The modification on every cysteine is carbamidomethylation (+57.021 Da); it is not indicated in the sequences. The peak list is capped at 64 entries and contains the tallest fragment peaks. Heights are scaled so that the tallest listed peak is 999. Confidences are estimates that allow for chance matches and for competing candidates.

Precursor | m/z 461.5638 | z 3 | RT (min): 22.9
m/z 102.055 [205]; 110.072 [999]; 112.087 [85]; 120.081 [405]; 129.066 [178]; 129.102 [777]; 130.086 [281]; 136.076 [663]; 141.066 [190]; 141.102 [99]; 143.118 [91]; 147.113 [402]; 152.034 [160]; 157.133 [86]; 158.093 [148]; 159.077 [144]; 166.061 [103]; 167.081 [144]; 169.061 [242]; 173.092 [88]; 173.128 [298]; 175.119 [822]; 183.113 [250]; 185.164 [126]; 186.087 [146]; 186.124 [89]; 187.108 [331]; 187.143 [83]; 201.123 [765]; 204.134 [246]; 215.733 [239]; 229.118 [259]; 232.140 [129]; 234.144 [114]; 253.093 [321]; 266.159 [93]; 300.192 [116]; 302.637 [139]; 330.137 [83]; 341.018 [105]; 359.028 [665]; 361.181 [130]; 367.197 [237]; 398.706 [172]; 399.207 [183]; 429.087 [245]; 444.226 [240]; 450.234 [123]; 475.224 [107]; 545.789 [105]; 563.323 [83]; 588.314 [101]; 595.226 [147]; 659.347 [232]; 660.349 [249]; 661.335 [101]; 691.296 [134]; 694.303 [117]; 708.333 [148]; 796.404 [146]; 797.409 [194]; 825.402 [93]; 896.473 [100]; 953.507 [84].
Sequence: LDHKFDLM(+15.99)YGK, 90%
Source protein: Tubulin alpha chain (EmuJ_000886400, A0A068YD59)
Protein's organism: Echinococcus multilocularis
Precursor neutral mass: 1381.670 Da
Residues whose order the peaks leave open: L1-D2, H3-M8
Fragment matches:
| m/z | ion |
|---|---|
| 110.072 | H immonium |
| 120.081 | F immonium |
| 129.102 | y1-H2O |
| 130.086 | y1-NH3 |
| 136.076 | Y immonium |
| 147.113 | y1 |
| 186.124 | y2-H2O |
| 187.108 | y2-NH3 |
| 201.123 | a2 |
| 204.134 | y2 |
| 229.118 | b2 |
| 367.197 | y3 |
| 450.234 | y4-CH4SO |
| 953.507 | y8-CH4SO |
Likely co-fragmented peptide: GQSLVVHAINEGR/3 at m/z 460.58, with y1 175.119, b2 186.087, y2 232.140, y3 361.181, y4 475.224, y5 588.314, y6 659.347, y7 796.404

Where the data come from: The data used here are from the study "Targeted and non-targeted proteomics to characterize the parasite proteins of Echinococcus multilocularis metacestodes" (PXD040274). This sample is of Echinococcus multilocularis origin. Conditions of this sample: material: metacestode vesicle tissue; method: nanoLC C18, Q Exactive, data-dependent label-free. Digestion of the proteins employed trypsin. The fragments were produced by HCD.